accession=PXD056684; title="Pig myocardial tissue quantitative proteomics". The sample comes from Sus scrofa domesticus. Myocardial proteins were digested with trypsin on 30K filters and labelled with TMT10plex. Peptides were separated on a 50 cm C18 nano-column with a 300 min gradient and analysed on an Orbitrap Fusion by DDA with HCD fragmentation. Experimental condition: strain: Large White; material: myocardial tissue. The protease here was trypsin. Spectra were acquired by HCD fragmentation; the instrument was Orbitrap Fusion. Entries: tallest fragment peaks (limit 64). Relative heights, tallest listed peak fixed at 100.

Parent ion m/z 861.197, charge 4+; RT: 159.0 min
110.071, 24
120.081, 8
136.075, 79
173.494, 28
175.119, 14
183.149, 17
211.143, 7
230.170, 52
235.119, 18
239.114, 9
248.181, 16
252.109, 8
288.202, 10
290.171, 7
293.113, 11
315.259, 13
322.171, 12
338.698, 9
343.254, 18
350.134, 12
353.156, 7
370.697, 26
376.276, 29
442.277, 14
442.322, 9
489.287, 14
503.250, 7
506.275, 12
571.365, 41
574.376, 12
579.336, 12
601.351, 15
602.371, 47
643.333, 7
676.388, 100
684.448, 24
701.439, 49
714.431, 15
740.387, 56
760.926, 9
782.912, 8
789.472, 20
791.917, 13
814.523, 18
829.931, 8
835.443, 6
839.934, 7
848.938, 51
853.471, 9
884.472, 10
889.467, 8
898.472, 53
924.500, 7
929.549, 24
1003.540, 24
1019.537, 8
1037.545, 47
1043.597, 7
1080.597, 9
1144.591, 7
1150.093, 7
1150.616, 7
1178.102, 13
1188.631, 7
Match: (+229.16)-TTGIVLDSGDGVTHNVPIYEGYALPHAIM(+15.99)R (high, 99%)
Mods: a TMT 6/10/11-plex tag on the N-terminus and oxidation on M29
Chemical formula: C150[13C]4H242N39[15N]O47S
Explained intensity: 74%
Bonds covered: 18 of 29
Precursor neutral mass: 3440.759 Da
Residues whose order the peaks leave open: T1-G3, S8-D10, G11-H14, P17-I18, Y19-E20, A27-M29
Peak annotations: 175.12 (y(1)), 506.28 (y(4)), 643.33 (y(5)), 322.17 (y(5)^2), 740.39 (y(6)), 370.70 (y(6)^2), 853.47 (y(7)), 924.50 (y(8)), 1144.59 (y(10)), 489.29 (b(3)), 602.37 (b(4)), 701.44 (b(5)), 814.52 (b(6)), 929.55 (b(7)), 1188.63 (b(10)), 791.92 (b(14)^2), 848.94 (b(15)^2), 898.47 (b(16)^2), 1003.54 (b(18)^2), 1178.10 (b(21)^2), 442.28 (y(4)-CH4SO), 579.34 (y(5)-CH4SO), 290.17 (y(5)-CH4SO^2), 676.39 (y(6)-CH4SO), 338.70 (y(6)-CH4SO^2), 789.47 (y(7)-CH4SO), 1080.60 (y(10)-CH4SO), 782.91 (b(14)-H2O^2), 839.93 (b(15)-H2O^2), 889.47 (b(16)-H2O^2), 574.38 (a(4)), 183.15 (int(PI-CO)), 211.14 (int(PI)), 235.12 (int(PH)), 239.11 (int(TH)), 252.11 (int(HN)), 293.11 (int(YE)), 350.13 (int(YEG)), 353.16 (int(THN)), 503.25 (int(PIYE)), 110.07 (H immonium), 136.08 (Y immonium), 230.17 (tag ion)